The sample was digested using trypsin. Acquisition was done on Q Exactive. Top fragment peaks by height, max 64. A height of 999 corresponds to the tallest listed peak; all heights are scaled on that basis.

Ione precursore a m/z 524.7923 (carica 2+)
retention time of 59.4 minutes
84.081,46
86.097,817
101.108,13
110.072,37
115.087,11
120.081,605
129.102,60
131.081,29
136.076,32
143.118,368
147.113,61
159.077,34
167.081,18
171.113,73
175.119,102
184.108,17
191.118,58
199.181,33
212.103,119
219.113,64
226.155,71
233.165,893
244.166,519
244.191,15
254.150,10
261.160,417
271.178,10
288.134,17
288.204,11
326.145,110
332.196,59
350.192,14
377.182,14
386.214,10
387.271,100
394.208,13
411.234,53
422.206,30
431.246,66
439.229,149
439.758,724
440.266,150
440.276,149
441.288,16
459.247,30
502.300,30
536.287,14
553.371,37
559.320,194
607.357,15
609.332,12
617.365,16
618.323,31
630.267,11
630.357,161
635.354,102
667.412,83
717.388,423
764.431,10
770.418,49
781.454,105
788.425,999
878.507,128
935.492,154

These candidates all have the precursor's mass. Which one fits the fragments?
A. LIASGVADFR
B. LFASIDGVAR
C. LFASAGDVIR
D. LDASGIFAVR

C, LFASAGDVIR.

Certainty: 0.99
Marked peaks:
y1: 175.119
y2: 288.204
y3: 387.271
y4: 502.300
y5: 559.320
y6: 630.357
y7: 717.388
y8: 788.425
y9: 935.492
b2: 261.160
b3: 332.196
y2-NH3: 271.178
y7-H2O++: 350.192
y8-H2O: 770.418
y9-H2O++: 459.247
a2: 233.165
AS-CO internal: 131.081
AS internal: 159.077
FA-CO internal: 191.118
FA internal: 219.113
FASA internal: 377.182
immonium L/I: 86.097
immonium F: 120.081